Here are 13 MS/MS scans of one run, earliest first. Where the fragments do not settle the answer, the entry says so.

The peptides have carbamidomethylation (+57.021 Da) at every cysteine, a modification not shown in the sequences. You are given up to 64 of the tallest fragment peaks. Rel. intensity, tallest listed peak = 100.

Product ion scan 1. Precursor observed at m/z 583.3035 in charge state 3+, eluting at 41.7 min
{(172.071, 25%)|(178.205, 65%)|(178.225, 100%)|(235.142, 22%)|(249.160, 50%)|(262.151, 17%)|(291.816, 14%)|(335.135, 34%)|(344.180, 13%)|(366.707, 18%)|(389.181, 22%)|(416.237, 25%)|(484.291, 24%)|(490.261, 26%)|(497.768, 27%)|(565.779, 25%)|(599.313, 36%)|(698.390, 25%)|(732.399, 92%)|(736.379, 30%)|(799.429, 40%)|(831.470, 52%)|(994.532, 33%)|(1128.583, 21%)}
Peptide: YIK[GG]TSGNATVDHLSK (prob. 0.90)
Elemental formula: C75H122N22O26; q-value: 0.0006
Annotation:
484.291  y4
599.313  y5
698.390  y6
799.429  y7
1128.583  y11
736.379  y13++
249.160  a2

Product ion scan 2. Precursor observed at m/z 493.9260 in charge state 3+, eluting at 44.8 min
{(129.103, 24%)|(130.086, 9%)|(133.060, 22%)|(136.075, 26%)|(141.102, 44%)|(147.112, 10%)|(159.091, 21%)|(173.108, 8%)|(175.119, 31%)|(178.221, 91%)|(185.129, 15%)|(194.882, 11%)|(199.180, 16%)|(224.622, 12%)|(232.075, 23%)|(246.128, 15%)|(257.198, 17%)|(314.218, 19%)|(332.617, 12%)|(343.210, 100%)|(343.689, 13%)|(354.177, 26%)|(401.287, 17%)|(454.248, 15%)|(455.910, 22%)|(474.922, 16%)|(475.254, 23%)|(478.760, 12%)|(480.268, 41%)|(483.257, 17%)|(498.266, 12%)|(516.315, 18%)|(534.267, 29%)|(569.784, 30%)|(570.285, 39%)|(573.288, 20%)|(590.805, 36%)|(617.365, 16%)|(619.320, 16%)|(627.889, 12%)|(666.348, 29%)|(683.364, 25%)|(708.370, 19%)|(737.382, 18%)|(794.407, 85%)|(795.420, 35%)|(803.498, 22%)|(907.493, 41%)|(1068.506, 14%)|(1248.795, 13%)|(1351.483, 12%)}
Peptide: K[GG]VACIGAWHPAR (prob. 0.99)
Elemental formula: C65H102N22O16S; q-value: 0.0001
Annotation:
175.119  y1
343.210  y3
480.268  y4
666.348  y5
737.382  y6
794.407  y7
907.493  y8
454.248  y8++
534.267  y9++
569.784  y10++
619.320  y11++
573.288  b4
343.689  b5++
314.218  a2
232.075  internal-AC
159.091  imm(W)
570.285  y10++ isotope

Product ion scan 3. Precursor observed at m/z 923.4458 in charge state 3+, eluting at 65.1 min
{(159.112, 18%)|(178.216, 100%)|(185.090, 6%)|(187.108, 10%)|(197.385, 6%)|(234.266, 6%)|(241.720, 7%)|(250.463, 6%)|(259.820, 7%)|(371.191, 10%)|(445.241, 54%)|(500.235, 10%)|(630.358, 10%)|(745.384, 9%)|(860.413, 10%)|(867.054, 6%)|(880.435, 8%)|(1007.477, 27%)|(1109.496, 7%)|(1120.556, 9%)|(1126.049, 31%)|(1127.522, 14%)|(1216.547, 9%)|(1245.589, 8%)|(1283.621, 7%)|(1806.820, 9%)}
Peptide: SVTTEPSSLK[GG]SSDTNIFDSNVPSNK (prob. 0.90)
Elemental formula: C115H186N32O47; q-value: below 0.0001
Annotation:
445.241  y4
745.384  y7
860.413  y8
1007.477  y9
1120.556  y10
1126.049  y20++
187.108  b2
371.191  b4-H2O
500.235  b5-H2O
1245.589  b23-H2O++
159.112  a2
185.090  internal-PS

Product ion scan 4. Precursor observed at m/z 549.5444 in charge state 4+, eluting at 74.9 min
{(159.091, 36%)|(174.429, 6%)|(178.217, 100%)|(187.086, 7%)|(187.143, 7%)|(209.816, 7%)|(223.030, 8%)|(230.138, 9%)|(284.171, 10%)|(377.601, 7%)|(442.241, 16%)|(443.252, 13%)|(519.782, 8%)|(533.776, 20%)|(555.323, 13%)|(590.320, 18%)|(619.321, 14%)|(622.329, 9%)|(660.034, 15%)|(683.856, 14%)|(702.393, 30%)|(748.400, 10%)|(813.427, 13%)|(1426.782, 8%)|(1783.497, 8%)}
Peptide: CQLK[GG]HTIALWQFLSAHK (prob. 0.90)
Elemental formula: C100H155N29O25S; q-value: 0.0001
Annotation:
284.171  y2
442.241  y4
555.323  y5
702.393  y6
533.776  b8++
590.320  b9++
813.427  y7-NH3
159.091  imm(W)

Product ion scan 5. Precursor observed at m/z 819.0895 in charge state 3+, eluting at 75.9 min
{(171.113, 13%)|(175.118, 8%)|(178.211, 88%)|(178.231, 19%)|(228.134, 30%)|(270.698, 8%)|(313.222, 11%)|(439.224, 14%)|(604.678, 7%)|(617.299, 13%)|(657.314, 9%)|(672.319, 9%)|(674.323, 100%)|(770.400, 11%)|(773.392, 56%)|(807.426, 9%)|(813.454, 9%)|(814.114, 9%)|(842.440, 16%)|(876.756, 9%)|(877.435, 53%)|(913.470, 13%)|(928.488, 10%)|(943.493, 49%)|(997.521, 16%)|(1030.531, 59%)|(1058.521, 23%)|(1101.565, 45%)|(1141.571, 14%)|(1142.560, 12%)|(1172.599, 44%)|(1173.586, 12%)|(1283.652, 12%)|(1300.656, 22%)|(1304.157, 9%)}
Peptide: GLGLDESGLAK[GG]QAASGLVGQENAR (prob. 0.99)
Elemental formula: C101H171N33O38; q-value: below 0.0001
Annotation:
175.118  y1
617.299  y5
674.323  y6
773.392  y7
943.493  y9
1030.531  y10
1101.565  y11
1172.599  y12
1300.656  y13
807.426  y15++
171.113  b2
228.134  b3
672.319  b7
842.440  b9
913.470  b10
1283.652  b12

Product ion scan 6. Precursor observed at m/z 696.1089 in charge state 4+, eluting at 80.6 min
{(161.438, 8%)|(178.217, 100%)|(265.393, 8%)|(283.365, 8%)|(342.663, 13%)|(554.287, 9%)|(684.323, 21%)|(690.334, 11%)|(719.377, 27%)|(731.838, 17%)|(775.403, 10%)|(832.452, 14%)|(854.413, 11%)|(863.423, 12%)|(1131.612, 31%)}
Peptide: QRFDHIFYTGNTAVGK[GG]IVMEAAAK (prob. 0.90)
Elemental formula: C124H193N35O36S; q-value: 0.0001
Annotation:
719.377  y7
832.452  y8
1131.612  y10
684.323  b5
342.663  b5++
690.334  b11++
854.413  b15++
731.838  b12-H2O++

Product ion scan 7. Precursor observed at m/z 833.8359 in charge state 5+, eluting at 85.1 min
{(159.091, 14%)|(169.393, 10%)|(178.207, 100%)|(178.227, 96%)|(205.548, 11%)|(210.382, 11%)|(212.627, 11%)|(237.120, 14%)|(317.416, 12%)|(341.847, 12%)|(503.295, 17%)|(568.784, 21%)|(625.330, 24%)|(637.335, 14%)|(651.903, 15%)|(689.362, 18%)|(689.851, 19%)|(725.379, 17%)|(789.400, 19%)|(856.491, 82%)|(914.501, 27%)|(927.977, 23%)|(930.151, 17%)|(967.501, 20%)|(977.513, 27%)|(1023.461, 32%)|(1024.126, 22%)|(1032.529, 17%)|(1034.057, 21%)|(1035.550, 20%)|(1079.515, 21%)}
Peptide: KLHEEEIQELQAQIQEQHVQIDVDVSK[GG]PDLTAALR (prob. 0.60)
Annotation:
856.491  y8
930.151  y24+++
637.335  b5
568.784  b9++
625.330  b10++
689.362  b11++

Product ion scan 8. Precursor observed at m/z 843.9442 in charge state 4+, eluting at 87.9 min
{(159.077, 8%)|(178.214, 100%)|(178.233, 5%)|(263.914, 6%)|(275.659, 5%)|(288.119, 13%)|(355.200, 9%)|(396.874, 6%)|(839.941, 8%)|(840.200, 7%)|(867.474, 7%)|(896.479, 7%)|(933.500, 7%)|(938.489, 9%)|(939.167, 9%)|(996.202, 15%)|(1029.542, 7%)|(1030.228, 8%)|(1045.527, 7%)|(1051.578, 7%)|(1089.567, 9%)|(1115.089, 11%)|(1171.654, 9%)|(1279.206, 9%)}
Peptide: TGETGIEETILEGHLGVTK[GG]ELLAFQTSEKK (prob. 0.60)
Annotation:
867.474  y7
938.489  y8
1051.578  y9
1115.089  y19++
1171.654  y20++
159.077  b2
288.119  b3

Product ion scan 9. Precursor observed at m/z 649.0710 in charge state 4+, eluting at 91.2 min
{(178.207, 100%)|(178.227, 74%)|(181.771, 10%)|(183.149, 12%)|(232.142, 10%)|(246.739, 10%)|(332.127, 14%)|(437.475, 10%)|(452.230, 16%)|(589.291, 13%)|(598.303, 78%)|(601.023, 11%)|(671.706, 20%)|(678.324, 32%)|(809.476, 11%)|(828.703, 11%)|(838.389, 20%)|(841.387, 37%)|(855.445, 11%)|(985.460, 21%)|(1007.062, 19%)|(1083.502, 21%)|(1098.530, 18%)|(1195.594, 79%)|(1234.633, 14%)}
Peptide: NLHSPEYLEMALPLFCK[GG]AMSK (prob. 0.90)
Elemental formula: C115H181N29O33S3; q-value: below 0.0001
Annotation:
838.389  y6
985.460  y7
1098.530  y8
1195.594  y9
598.303  y9++
452.230  b4
678.324  b6
841.387  b7
1083.502  b9
589.291  y9-H2O++
332.127  internal-EMA

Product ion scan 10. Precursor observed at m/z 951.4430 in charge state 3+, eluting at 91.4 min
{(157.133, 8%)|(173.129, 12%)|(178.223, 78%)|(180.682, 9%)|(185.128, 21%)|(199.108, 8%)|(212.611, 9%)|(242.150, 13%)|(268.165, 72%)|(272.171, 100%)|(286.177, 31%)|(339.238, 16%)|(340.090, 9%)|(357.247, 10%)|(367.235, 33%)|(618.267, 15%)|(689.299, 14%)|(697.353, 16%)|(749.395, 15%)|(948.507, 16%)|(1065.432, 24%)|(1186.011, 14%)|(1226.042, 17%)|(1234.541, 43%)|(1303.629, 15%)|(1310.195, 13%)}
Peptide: ALTVPELTQQMFDAK[GG]NMMAACDPR (prob. 0.90)
Elemental formula: C119H194N34O39S4; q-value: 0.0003
Annotation:
272.171  y2
618.267  y5
689.299  y6
1065.432  y9
1186.011  y19++
1234.541  y20++
185.128  b2
286.177  b3
1226.042  y20-NH3++
268.165  b3-H2O
367.235  b4-H2O
157.133  a2
697.353  internal-PELTQQ

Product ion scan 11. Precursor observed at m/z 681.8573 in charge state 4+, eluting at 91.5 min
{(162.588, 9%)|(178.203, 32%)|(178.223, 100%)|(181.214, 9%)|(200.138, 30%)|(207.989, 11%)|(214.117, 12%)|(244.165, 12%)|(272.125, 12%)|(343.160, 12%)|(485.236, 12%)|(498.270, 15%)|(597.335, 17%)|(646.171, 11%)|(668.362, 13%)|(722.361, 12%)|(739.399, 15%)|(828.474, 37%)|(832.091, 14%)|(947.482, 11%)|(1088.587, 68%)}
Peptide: EAAAAAAAAVAAAAAAAAAAEPYPVSGAK[GG]R (prob. 0.60)
Annotation:
828.474  y7
1088.587  y9
272.125  b3
343.160  b4
485.236  b6
214.117  internal-AAA

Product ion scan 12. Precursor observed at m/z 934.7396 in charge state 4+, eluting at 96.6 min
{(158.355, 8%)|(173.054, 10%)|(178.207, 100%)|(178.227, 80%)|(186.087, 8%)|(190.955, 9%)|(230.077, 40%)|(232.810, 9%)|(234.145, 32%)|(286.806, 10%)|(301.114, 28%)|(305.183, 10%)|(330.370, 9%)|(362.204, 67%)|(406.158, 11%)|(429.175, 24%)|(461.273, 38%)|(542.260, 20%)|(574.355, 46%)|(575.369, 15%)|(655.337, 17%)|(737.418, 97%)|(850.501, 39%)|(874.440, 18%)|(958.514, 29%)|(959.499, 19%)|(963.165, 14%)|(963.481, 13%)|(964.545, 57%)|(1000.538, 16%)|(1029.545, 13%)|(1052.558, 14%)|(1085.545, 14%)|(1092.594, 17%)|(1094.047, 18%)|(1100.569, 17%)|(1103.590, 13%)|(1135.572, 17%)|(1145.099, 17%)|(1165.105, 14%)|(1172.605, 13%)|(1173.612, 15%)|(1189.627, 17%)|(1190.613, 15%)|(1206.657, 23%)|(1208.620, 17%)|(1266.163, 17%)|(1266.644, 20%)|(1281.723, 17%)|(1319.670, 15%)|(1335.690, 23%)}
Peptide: DGGAQLLFRPLLNK[GG]YEQETLENQNLYLVGASK (prob. 0.99)
Elemental formula: C166H263N45O53; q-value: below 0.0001
Annotation:
234.145  y2
305.183  y3
362.204  y4
461.273  y5
574.355  y6
737.418  y7
850.501  y8
964.545  y9
1092.594  y10
1206.657  y11
1335.690  y12
173.054  b2
230.077  b3
301.114  b4
429.175  b5
542.260  b6
655.337  b7
958.514  b9
1281.723  b12
1029.545  b17++
1094.047  b18++
1189.627  y11-NH3
959.499  y17-H2O++
1085.545  b18-NH3++
1135.572  b19-H2O++
186.087  internal-GGA

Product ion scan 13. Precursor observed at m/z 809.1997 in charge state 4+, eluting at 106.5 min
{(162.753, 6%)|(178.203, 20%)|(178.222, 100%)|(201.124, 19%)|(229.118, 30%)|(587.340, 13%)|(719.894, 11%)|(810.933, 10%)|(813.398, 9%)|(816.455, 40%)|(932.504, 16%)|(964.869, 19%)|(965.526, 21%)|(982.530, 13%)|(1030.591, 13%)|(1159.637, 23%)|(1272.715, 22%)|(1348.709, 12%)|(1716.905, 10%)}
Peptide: EVLPALENNKEQIQK[GG]IIETLTQQLQAK (prob. 0.50) / EVLPALENNK[GG]EQIQKIIETLTQQLQAK (prob. 0.40)
Annotation (first sequence):
587.340  y5
816.455  y7
1030.591  y9
1159.637  y10
1272.715  y11
932.504  y23+++
964.869  y24+++
229.118  b2
201.124  a2

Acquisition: Sample from Homo sapiens. Digestion protease: trypsin. Mass spectrometer Orbitrap Fusion Lumos, fragmentation HCD.